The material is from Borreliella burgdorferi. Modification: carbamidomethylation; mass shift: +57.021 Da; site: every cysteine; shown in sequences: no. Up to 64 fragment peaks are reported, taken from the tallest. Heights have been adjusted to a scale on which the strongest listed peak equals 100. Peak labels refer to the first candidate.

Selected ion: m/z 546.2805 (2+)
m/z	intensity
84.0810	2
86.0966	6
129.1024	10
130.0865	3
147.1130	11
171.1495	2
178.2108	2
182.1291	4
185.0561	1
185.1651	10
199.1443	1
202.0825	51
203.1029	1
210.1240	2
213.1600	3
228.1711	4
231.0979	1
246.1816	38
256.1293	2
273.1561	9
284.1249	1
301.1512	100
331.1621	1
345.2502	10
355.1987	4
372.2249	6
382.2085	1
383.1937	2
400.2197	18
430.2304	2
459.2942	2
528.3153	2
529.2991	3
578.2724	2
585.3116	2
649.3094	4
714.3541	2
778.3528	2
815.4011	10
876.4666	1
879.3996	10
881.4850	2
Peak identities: none made
Call: unassigned
Neutral mass: 1090.546 Da